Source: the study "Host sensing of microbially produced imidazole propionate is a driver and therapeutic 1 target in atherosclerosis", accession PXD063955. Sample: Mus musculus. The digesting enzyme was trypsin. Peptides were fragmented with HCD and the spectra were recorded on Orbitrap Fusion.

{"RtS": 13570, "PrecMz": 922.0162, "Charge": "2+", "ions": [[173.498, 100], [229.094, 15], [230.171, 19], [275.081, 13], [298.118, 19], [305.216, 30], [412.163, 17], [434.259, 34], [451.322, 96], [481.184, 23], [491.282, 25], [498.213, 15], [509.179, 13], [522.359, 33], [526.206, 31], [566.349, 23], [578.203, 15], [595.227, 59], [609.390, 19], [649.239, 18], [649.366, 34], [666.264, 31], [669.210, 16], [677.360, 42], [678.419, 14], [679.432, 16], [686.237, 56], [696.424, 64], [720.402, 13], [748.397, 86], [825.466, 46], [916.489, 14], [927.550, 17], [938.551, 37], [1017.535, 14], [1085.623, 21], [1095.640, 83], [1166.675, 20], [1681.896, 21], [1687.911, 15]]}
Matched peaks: {"y1 +K(tmtpro)": 451.32, "y2 +D": 566.35, "y3 +I": 679.43, "y5 +TF": 927.55, "y7 +PA": 1095.64, "y8 +A": 1166.68, "b1 +(tmtpro)-E": 434.26, "b2 +G": 491.28, "b3 +W": 677.36, "b4 +A": 748.40, "b6 +PA": 916.49, "b7 +T": 1017.54, "a3": 649.37, "a4": 720.40, "whole tag": 305.22}
Putative IDs:
1) (tmtpro)-EGWAPATFIDK(tmtpro) [0.99]
Modified residues: a TMTpro tag on the N-terminus and a TMTpro tag on K11
Molecular formula: C74[13C]14H133N15[15N]4O23
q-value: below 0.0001
Source protein: SH3 and PX domain-containing protein 2B (Sh3pxd2b, A2AAY5)
Protein's organism: Mus musculus
Neutral mass: 1842.018 Da
Order not fixed by the main ion series: P5-A6